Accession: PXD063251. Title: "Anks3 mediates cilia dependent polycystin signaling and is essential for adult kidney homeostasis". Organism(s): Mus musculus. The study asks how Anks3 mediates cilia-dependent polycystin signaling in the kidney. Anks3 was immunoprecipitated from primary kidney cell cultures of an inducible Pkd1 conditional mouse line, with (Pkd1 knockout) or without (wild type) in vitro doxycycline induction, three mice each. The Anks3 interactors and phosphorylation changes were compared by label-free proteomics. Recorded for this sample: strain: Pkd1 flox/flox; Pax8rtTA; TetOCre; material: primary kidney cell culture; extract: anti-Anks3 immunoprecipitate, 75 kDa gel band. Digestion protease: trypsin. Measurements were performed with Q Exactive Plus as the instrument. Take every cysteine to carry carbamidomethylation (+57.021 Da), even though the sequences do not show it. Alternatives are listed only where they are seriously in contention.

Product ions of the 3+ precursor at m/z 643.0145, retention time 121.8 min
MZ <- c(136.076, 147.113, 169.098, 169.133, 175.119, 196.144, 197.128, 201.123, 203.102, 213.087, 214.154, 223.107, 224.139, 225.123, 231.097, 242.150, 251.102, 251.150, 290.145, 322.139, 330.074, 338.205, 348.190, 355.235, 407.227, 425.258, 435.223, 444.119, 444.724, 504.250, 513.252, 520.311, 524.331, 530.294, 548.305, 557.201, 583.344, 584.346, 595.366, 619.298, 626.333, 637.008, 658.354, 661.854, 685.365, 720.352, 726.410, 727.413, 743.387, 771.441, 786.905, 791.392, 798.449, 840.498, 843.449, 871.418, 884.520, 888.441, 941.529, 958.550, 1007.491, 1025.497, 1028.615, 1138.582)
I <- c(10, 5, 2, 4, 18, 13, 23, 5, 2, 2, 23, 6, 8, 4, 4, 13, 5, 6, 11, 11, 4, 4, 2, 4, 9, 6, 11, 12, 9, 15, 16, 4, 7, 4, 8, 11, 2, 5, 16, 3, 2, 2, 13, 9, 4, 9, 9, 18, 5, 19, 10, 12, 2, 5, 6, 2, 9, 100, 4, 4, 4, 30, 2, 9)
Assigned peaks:
  175.119 y1 +R
  290.145 y2 +D
  619.298 y5 +SLE
  720.352 y6 +T
  791.392 y7 +A
  888.441 y8 +P
  444.724 y8²⁺
  1025.497 y9 +H
  513.252 y9²⁺
  1138.582 y10 +I
  626.333 y11²⁺ +L
  661.854 y12²⁺ +A
  743.387 y13²⁺ +Y
  786.905 y14²⁺ +S
  843.449 y15²⁺ +L
  242.150 b2 +QL
  355.235 b3 +L
  871.418 y8-NH3
  1007.491 y9-H2O
  504.250 y9-H2O²⁺
  224.139 b2-H2O
  225.123 b2-NH3
  338.205 b3-NH3
  658.354 b6-H2O
  771.441 b7-H2O
  884.520 b8-H2O
  214.154 a2
  637.008 precursor-H2O³⁺
  169.098 int. PA
  201.123 int. LS
  223.107 int. SY-CO
  251.102 int. SY
  251.150 int. IH
  322.139 int. SYA
  348.190 int. YAL
  435.223 int. LSYA
  136.076 imm Y
First choice: QLLSYALIHPATSLEDR
Est. probability: 0.99
Chemical formula: C86H139N23O27; Mass error: +0.3 ppm; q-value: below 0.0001; Measured neutral mass: 1926.022 Da; Order not shown by the fragments: Q1-L2, S13-E15